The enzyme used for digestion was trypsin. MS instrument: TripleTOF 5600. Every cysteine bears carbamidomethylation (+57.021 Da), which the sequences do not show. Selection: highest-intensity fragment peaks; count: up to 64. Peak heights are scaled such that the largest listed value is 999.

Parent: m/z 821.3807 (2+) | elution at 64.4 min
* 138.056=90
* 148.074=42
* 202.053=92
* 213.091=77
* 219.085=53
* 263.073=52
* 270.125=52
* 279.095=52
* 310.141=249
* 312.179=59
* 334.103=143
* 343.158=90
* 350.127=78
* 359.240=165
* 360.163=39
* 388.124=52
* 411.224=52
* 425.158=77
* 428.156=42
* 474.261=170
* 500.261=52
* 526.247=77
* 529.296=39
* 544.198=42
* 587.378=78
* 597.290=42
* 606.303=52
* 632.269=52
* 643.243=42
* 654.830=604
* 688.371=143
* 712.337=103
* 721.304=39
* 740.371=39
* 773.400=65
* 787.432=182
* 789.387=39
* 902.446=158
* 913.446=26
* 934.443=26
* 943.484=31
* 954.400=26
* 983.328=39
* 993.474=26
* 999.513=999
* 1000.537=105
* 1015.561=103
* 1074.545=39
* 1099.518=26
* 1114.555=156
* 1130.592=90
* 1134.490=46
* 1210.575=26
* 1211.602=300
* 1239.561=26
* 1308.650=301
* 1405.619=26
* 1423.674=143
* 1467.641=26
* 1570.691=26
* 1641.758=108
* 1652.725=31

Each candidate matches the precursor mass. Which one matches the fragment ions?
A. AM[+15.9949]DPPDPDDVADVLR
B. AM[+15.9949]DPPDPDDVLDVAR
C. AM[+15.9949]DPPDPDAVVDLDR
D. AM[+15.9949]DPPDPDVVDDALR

It's D: AM[+15.9949]DPPDPDVVDDALR. The b and y ion matches total 15 for A, 15 for B, 15 for C and 19 for D.

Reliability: firm
What each peak is:
310.141 → int DPP
334.103 → b3
359.240 → y3
411.224 → int PDVV
474.261 → y4
500.261 → y9^2
597.290 → y11-H2O^2
606.303 → y11^2
643.243 → b6
654.830 → y12^2
688.371 → y6
712.337 → y13^2
787.432 → y7
902.446 → y8
954.400 → b9
999.513 → y9
1114.555 → y10
1211.602 → y11
1308.650 → y12
1423.674 → y13
1467.641 → b14
1570.691 → y14
1641.758 → precursor